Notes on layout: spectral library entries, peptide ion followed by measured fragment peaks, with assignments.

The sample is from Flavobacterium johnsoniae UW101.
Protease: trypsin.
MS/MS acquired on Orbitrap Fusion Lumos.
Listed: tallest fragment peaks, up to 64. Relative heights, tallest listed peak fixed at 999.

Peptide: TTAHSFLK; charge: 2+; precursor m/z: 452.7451
{110.070, 366} <immonium H>
{112.075, 94}
{120.080, 95} <immonium F>
{129.101, 699} <y1-H2O>
{130.085, 999} <y1-NH3>
{136.075, 47}
{145.096, 58} <internal-TA-CO>
{147.112, 667} <y1>
{157.096, 230}
{159.075, 71}
{173.091, 46} <internal-TA>
{175.107, 525} <a2>
{181.107, 66} <internal-AH-CO>
{185.091, 422} <b2-H2O>
{199.179, 162}
{203.101, 263} <b2>
{207.111, 67} <internal-SF-CO>
{209.102, 240} <internal-AH>
{225.097, 129} <internal-HS>
{235.107, 119} <internal-SF>
{256.128, 92} <b3-H2O>
{260.195, 195} <y2>
{278.123, 65} <internal-AHS-H2O>
{296.134, 122} <internal-AHS>
{309.155, 50}
{310.150, 72} <internal-TAH>
{316.180, 269} <y5++>
{348.190, 49} <internal-SFL>
{351.698, 198} <y6++>
{354.154, 53} <internal-HSF-H2O>
{372.164, 125} <internal-HSF>
{383.202, 77} <a4>
{393.217, 53} <y7-H2O++>
{402.222, 167} <y7++>
{407.263, 150} <y3>
{411.196, 86} <b4>
{421.727, 48}
{424.301, 59}
{425.191, 140}
{443.202, 126} <internal-AHSF>
{457.254, 55}
{480.217, 138} <b5-H2O>
{485.248, 174} <internal-HSFL>
{494.295, 566} <y4>
{498.228, 123} <b5>
{526.239, 67}
{528.290, 70}
{538.274, 60}
{544.250, 60}
{556.284, 175}
{583.260, 43}
{599.290, 51}
{609.274, 74}
{613.341, 64} <y5-H2O>
{617.302, 64} <a6>
{627.284, 218} <b6-H2O>
{631.353, 383} <y5>
{645.296, 109} <b6>
{657.331, 73}
{678.339, 180}
{684.379, 63} <y6-H2O>
{702.390, 601} <y6>
{740.366, 43} <b7-H2O>
{803.437, 148} <y7>
Reliability: confident, 99%